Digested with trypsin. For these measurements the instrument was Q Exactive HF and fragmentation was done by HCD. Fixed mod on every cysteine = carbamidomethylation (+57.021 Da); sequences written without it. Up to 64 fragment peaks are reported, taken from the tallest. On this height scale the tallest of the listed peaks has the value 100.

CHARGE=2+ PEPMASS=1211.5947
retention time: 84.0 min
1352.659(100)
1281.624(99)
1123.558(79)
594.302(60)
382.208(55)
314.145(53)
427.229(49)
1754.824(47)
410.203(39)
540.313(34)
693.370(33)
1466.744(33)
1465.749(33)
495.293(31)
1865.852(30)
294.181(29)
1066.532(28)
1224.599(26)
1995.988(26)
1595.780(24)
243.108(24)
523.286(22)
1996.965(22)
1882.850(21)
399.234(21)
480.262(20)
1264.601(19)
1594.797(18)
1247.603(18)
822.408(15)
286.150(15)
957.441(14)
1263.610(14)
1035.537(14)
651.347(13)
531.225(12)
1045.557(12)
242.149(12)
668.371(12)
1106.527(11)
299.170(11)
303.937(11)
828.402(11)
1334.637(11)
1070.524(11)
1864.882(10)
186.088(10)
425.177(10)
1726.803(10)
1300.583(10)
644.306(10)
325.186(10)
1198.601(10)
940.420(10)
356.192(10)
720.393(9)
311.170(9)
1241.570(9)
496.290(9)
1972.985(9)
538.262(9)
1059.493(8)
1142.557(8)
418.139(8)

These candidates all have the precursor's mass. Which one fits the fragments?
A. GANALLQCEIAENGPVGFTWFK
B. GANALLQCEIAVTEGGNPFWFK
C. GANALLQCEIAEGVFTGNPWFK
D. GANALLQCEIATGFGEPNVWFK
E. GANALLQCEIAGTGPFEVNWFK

E = GANALLQCEIAGTGPFEVNWFK.

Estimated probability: 99%
Peak identities: y12 at 1352.659, y11 at 1281.624, y9 at 1123.558, y4 at 594.302, b4 at 314.145, b5 at 427.229, y15 at 1754.824, b5-NH3 at 410.203, b6 at 540.313, y5 at 693.370, y13 isotope at 1466.744, y13 at 1465.749, y16-NH3 at 1865.852, y2 at 294.181, y8 at 1066.532, y10 at 1224.599, b3 at 243.108, b6-NH3 at 523.286, a5 at 399.234, y3 at 480.262, y11-NH3 at 1264.601, y14 at 1594.797, y6 at 822.408, a4 at 286.150, b9 at 957.441, y11-H2O at 1263.610, b7-NH3 at 651.347, internal LQCE at 531.225, internal LQ at 242.149, b7 at 668.371, y9-NH3 at 1106.527, internal NAL at 299.170, b8 at 828.402, y12-H2O at 1334.637, b10 at 1070.524, y16-H2O at 1864.882, internal AN at 186.088, b12 at 1198.601, b9-NH3 at 940.420, internal QCE at 418.139